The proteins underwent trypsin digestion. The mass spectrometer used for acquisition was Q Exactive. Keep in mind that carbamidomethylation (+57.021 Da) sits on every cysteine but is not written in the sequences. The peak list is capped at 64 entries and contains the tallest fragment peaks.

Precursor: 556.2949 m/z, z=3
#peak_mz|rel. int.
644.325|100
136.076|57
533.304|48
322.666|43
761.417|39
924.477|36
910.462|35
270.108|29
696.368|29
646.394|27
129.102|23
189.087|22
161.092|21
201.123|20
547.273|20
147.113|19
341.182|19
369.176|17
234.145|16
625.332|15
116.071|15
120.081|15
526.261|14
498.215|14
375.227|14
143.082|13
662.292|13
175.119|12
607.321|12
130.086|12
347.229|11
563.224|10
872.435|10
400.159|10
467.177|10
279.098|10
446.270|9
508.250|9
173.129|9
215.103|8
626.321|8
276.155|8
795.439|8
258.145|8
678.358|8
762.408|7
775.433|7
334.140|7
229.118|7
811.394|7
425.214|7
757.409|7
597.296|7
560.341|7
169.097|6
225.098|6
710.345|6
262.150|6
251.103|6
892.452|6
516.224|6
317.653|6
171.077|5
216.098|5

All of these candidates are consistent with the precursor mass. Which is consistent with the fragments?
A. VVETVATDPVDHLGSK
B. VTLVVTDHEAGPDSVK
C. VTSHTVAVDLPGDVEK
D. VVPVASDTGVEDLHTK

VTSHTVAVDLPGDVEK, listed as C.

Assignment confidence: almost certain, 99%
Matched peaks: y1-H2O (129.102); y1-NH3 (130.086); y1 (147.113); int. TS-CO (161.092); int. TS-H2O (171.077); a2 (173.129); int. TS (189.087); b2 (201.123); int. VD (215.103); int. SH (225.098); int. DL (229.118); y2-H2O (258.145); int. PGD (270.108); y2 (276.155); y6²⁺ (322.666); int. PGDV (369.176); y3 (375.227); b4 (425.214); b5-H2O (508.250); b5 (526.261); y5 (547.273); b6-H2O (607.321); b6 (625.332); y6 (644.325); b7-H2O (678.358); b7 (696.368); y7 (757.409); b8 (795.439); y8 (872.435); b9-H2O (892.452); b9 (910.462)